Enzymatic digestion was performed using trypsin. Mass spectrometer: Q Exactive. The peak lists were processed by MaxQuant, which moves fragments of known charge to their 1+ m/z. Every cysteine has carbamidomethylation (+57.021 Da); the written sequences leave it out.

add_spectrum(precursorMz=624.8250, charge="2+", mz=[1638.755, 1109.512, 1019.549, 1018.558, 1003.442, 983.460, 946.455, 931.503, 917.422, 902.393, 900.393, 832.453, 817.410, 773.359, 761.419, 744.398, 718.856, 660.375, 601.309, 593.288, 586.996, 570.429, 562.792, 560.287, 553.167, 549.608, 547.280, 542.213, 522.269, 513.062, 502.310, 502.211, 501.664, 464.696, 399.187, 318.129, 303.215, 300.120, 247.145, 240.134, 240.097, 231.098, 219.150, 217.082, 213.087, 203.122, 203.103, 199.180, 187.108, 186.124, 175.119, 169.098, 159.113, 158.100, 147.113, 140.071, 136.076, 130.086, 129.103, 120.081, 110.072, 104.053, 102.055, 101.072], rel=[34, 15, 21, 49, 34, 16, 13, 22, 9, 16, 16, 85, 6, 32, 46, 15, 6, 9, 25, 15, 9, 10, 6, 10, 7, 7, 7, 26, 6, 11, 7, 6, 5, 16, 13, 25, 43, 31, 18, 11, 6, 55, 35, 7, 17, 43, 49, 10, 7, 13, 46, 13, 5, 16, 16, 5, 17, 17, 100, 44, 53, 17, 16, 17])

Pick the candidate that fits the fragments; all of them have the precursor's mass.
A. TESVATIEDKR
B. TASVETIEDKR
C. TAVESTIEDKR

A. Number of matched b and y ions: 11 for A, 6 for B and 6 for C.

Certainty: 0.99
Ions assigned: 102.055 is immonium E, 175.119 is y1, 203.103 is a2, 213.087 is b2-H2O, 231.098 is b2, 300.120 is b3-H2O, 303.215 is y2, 318.129 is b3, 399.187 is b4-H2O, 547.280 is y4, 660.375 is y5, 744.398 is y6-NH3, 761.419 is y6, 832.453 is y7, 931.503 is y8, 946.455 is b9, 1018.558 is y9